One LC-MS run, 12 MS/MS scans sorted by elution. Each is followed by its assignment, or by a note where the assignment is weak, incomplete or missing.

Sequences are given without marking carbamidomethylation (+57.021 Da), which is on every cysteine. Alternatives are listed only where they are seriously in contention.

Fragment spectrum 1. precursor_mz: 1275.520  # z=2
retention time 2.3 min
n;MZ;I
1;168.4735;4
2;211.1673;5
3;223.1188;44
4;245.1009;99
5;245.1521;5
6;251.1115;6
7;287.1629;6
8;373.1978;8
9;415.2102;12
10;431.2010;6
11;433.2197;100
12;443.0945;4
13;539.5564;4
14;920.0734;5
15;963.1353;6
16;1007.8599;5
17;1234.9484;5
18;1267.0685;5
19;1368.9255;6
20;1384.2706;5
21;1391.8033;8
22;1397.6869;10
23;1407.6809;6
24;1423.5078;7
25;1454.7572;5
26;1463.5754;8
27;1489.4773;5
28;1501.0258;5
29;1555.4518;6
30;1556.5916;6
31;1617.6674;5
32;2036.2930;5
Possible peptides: no reliable match
Measured neutral mass: 2549.025 Da

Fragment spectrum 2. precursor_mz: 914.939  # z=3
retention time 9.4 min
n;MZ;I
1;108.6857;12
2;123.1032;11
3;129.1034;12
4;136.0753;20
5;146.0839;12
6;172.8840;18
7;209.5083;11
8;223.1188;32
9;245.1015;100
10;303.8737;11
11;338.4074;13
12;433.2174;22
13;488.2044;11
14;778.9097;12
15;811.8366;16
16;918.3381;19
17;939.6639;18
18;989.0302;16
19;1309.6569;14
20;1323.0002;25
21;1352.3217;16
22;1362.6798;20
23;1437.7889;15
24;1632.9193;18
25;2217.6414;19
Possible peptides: no peptide assigned
Measured neutral mass: 2741.795 Da

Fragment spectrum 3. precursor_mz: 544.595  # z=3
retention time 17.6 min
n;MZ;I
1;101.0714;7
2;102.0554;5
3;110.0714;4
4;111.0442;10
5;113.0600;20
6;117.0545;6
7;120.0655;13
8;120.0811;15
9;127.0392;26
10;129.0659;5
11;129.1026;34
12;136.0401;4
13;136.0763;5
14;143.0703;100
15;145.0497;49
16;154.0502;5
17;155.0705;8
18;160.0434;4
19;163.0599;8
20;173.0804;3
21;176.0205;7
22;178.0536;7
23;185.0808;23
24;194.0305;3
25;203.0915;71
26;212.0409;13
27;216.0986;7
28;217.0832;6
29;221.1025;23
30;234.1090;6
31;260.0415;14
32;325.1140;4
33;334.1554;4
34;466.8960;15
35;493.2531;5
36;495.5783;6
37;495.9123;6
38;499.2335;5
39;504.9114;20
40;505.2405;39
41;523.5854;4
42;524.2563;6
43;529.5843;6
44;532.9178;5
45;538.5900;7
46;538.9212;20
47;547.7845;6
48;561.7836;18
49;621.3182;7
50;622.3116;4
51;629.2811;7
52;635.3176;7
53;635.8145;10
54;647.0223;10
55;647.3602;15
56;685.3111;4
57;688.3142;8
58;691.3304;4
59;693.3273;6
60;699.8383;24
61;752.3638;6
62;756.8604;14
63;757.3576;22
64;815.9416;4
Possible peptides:
* GAKNCNAIRHFENT (confidence 0.98)
Calculated monoisotopic mass: 1630.7634 Da
From protein: Integral membrane protein 2C (ITM2C, Q9NQX7)
Measured neutral mass: 1630.763 Da
Assignments: 101.0714 = a2; 102.0554 = y1-H2O; 110.0714 = H immonium; 120.0655 = y1; 120.0811 = b3-H2O 2+; 129.0659 = b2; 216.0986 = y2-H2O; 217.0832 = y2-NH3; 234.1090 = y2; 493.2531 = b9 2+; 538.5900 = parent-H2O 3+; 538.9212 = parent-NH3 3+; 561.7836 = b10 2+; 635.3176 = b11 2+; 635.8145 = b11 2+ isotope; 688.3142 = y11 2+; 691.3304 = b12-NH3 2+; 699.8383 = b12 2+; 752.3638 = y12 2+; 756.8604 = b13 2+; 757.3576 = b13 2+ isotope

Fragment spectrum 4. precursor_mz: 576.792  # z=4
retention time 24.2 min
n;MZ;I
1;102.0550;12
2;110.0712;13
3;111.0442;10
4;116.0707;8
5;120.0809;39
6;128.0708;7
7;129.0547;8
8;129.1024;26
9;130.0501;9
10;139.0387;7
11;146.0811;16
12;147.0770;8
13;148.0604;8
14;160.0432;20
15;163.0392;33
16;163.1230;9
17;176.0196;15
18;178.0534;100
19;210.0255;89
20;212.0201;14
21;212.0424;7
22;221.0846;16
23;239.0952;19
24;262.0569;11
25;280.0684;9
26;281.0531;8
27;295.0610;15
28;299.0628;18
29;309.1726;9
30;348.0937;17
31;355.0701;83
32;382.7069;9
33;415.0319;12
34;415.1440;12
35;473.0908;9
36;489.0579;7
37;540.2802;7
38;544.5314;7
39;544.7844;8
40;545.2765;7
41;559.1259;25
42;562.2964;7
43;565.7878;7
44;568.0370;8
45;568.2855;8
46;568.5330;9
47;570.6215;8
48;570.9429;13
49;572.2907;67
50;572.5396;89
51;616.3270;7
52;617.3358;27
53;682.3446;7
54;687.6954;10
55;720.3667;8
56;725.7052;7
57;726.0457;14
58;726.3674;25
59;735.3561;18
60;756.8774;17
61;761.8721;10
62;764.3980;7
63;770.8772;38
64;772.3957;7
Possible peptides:
* ENVDRGAGSIREAGGAFGKREQ (confidence 0.90)
Calculated monoisotopic mass: 2303.1367 Da
From protein: ATPase inhibitor, mitochondrial (ATP5IF1, Q9UII2)
Measured neutral mass: 2303.139 Da
Assignments: 102.0550 = a1; 120.0809 = F immonium; 130.0501 = y1-NH3; 147.0770 = y1; 309.1726 = y5 2+; 382.7069 = y6 2+; 544.5314 = y21 4+; 544.7844 = y21 4+ isotope; 572.2907 = parent-H2O 4+; 572.5396 = parent-NH3 4+; 616.3270 = y18 3+; 617.3358 = y5; 687.6954 = y20 3+; 725.7052 = y21 3+; 726.0457 = y21 3+ isotope; 735.3561 = b15 2+; 761.8721 = b16-H2O 2+; 764.3980 = y6; 770.8772 = b16 2+

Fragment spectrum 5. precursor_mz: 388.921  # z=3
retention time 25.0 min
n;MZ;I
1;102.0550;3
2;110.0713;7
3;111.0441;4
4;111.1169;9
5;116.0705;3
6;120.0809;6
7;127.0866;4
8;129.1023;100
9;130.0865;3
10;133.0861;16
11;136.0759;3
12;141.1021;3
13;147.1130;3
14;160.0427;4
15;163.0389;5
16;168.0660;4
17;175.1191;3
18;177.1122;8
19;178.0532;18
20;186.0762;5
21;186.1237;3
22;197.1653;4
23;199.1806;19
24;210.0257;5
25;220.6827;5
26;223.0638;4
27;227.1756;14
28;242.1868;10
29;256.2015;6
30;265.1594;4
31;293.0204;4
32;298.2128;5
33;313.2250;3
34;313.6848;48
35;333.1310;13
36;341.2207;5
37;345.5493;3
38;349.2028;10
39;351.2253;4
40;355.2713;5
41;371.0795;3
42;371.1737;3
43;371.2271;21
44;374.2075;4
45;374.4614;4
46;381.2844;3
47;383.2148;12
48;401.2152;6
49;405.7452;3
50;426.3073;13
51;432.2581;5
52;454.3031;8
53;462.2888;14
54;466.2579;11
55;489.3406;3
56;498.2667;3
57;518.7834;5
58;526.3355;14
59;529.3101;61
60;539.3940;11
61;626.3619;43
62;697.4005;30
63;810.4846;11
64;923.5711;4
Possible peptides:
* IKIIAPPERK (confidence 0.90)
Calculated monoisotopic mass: 1163.7390 Da
Measured neutral mass: 1163.741 Da
Assignments: 102.0550 = E immonium; 129.1023 = y1-H2O; 130.0865 = y1-NH3; 147.1130 = y1; 199.1806 = II-CO internal; 227.1756 = II internal; 242.1868 = b2; 265.1594 = y4 2+; 298.2128 = IIA internal; 313.6848 = y5 2+; 349.2028 = y6 2+; 351.2253 = y9 3+; 355.2713 = b3; 405.7452 = y7 2+; 426.3073 = KIIA internal; 432.2581 = y3; 462.2888 = y8 2+; 526.3355 = y9 2+; 529.3101 = y4; 539.3940 = b5; 626.3619 = y5; 697.4005 = y6; 810.4846 = y7; 923.5711 = y8

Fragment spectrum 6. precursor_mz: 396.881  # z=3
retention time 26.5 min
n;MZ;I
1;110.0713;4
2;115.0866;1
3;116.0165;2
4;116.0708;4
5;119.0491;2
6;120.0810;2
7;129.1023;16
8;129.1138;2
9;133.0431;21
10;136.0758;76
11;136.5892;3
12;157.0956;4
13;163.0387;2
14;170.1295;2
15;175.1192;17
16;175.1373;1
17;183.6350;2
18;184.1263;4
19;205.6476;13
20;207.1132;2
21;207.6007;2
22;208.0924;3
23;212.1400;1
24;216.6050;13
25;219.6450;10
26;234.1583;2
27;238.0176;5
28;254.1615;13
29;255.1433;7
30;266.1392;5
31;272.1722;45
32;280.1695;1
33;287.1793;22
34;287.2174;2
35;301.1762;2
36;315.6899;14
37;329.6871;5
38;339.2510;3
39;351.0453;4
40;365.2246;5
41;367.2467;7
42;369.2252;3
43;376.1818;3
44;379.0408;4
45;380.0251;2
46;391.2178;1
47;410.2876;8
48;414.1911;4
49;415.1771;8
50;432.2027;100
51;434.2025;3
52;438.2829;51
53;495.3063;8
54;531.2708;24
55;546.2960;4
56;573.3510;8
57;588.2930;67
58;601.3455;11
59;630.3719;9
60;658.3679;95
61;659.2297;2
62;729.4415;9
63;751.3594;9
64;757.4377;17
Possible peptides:
* RKDMLLCPR (confidence 0.90)
Calculated monoisotopic mass: 1187.6267 Da
From protein: Zinc finger CCCH domain-containing protein 7B (ZC3H7B, Q9UGR2)
Measured neutral mass: 1187.621 Da
Assignments: 129.1138 = a1; 133.0431 = C(cam) immonium; 136.5892 = y2 2+; 175.1192 = y1; 208.0924 = y3-NH3 2+; 216.6050 = y3 2+; 254.1615 = y2-H2O; 255.1433 = y2-NH3; 266.1392 = b4 2+; 272.1722 = y2; 329.6871 = y5 2+; 414.1911 = y3-H2O; 415.1771 = y3-NH3; 432.2027 = y3; 531.2708 = b4; 658.3679 = y5; 729.4415 = a6; 757.4377 = b6

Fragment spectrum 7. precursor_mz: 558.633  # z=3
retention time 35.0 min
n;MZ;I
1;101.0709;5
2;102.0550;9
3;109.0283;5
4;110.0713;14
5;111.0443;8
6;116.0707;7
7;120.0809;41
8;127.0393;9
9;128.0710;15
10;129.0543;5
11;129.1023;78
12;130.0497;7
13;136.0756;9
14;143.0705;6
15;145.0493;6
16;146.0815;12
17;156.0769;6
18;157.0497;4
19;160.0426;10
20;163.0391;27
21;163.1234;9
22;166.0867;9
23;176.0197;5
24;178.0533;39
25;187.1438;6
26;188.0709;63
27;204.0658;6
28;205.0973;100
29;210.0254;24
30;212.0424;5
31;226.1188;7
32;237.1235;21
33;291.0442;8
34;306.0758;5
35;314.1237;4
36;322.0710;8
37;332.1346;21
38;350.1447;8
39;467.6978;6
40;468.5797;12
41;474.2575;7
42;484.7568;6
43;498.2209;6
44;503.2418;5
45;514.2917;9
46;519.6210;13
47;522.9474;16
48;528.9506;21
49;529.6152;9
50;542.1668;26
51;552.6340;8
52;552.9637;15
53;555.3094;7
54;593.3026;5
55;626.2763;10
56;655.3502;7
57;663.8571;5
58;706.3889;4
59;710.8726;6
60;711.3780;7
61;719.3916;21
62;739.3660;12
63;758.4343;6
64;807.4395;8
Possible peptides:
* (pyro)-QEKEQIKTLNNKFA (confidence 0.99)
Calculated monoisotopic mass: 1672.8784 Da
From protein: Keratin, type II cytoskeletal 8 (KRT8, P05787)
Measured neutral mass: 1672.877 Da
Assignments: 101.0709 = Q immonium; 102.0550 = E immonium; 120.0809 = F immonium; 237.1235 = y2; 484.7568 = b8 2+; 498.2209 = b4; 552.6340 = parent-H2O 3+; 552.9637 = parent-NH3 3+; 593.3026 = y5; 626.2763 = b5; 655.3502 = b11 2+; 706.3889 = y6; 710.8726 = b12-NH3 2+; 711.3780 = b12-NH3 2+ isotope; 719.3916 = b12 2+; 739.3660 = b6; 807.4395 = y7

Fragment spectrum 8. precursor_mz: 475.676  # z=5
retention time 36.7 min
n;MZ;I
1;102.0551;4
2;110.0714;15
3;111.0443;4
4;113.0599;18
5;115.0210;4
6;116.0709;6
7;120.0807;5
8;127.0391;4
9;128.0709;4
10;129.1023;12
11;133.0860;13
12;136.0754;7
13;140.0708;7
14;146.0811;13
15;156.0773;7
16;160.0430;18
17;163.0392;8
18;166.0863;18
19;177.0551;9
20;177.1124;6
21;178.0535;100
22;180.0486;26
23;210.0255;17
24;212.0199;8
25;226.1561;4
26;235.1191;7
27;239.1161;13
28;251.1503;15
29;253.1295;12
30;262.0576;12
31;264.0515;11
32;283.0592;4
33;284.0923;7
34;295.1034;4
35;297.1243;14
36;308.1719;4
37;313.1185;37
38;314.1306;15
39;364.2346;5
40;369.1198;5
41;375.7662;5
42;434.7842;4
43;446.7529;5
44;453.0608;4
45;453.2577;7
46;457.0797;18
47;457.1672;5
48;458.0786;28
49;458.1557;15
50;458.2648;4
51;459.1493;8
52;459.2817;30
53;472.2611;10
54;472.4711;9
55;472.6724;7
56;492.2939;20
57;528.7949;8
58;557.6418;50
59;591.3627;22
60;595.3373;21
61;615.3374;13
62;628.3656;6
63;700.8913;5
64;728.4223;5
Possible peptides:
* LHLQVLSTRNENKLLPKHPH (confidence 0.90)
Calculated monoisotopic mass: 2373.3393 Da
From protein: Desmoglein-2 (DSG2, Q14126)
Measured neutral mass: 2373.344 Da
Assignments: 102.0551 = E immonium; 110.0714 = H immonium; 156.0773 = y1; 235.1191 = y2-H2O; 251.1503 = b2; 253.1295 = y2; 308.1719 = y5 2+; 364.2346 = b3; 453.0608 = y19 5+; 453.2577 = y19 5+ isotope; 492.2939 = b4; 557.6418 = y14 3+; 591.3627 = b5; 595.3373 = y15 3+; 615.3374 = y5; 628.3656 = y16 3+; 728.4223 = y6

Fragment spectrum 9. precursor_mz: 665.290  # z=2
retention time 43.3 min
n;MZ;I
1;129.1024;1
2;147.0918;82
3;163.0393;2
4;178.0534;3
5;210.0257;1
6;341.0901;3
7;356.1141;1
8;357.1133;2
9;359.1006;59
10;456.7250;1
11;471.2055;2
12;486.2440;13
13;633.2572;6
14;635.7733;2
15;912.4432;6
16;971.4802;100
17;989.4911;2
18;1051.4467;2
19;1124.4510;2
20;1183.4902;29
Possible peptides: no confident match
Measured neutral mass: 1328.565 Da

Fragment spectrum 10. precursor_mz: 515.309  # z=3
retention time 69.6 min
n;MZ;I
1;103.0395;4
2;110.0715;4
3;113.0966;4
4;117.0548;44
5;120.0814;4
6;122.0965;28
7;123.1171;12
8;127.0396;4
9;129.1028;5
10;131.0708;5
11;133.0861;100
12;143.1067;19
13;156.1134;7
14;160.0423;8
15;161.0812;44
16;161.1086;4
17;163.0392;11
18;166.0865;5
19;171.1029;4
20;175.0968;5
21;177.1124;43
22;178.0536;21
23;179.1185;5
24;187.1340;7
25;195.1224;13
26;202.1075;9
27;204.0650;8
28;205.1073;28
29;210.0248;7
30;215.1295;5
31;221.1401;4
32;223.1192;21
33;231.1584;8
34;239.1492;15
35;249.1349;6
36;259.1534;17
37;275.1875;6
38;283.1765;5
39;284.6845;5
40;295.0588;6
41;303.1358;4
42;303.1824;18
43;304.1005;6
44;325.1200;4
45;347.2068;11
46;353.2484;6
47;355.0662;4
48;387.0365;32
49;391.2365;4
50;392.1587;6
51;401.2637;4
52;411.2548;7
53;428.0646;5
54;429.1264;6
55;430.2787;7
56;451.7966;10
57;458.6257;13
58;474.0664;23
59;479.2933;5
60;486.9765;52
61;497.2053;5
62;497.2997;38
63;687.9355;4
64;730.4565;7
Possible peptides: not identified
Measured neutral mass: 1542.905 Da

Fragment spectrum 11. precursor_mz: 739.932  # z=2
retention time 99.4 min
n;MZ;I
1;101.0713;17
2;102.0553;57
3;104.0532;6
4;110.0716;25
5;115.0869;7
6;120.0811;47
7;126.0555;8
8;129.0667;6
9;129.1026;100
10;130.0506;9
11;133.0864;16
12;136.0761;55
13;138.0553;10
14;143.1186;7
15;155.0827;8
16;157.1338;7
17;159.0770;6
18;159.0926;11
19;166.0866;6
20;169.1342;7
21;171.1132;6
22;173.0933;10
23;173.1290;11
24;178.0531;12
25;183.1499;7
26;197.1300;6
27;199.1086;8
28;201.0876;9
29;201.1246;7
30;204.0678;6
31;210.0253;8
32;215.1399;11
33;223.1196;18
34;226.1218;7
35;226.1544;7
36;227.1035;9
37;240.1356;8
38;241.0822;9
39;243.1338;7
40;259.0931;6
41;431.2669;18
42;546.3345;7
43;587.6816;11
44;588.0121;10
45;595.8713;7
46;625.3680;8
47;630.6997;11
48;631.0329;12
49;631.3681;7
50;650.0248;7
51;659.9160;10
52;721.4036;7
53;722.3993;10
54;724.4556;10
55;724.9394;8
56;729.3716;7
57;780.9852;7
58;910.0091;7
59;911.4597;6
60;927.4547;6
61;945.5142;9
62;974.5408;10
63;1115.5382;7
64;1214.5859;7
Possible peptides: no reliable match
Measured neutral mass: 1477.849 Da

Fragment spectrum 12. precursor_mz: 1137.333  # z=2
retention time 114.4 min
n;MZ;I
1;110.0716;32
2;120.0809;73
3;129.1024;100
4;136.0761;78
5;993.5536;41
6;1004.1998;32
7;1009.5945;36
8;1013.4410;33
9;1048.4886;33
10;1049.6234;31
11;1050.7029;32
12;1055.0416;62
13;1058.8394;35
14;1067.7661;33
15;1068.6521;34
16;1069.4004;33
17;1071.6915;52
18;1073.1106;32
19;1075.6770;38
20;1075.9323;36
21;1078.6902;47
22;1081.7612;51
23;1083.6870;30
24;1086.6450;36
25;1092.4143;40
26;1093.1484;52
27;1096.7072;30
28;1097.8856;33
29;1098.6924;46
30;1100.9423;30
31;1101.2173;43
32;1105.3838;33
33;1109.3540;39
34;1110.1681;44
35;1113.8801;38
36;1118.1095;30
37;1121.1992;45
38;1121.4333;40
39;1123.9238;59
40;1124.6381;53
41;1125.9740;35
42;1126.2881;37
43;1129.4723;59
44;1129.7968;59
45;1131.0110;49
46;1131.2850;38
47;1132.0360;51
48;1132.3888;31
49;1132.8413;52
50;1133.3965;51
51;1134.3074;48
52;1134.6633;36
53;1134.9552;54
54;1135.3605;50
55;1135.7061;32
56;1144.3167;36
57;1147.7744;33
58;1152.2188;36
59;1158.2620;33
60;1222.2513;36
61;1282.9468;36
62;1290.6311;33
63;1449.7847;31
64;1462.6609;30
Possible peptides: no confident match
Measured neutral mass: 2272.651 Da

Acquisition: organism=Homo sapiens. Human ileum-derived organoids with doxycycline-inducible NEUROG3 were differentiated into enteroendocrine cells to study prohormone processing. CRISPR-Cas9 knockouts of hormone-processing proteases (PCSK1, PCSK2, PCSK1/PCSK2, CPE, CPB1 and others) were compared with parental and wild-type sibling clones by peptidomics of intracellular lysates and stimulated secretomes, in technical triplicates. Peptides analyzed as is, no protease digest. Measured on Orbitrap Exploris 480.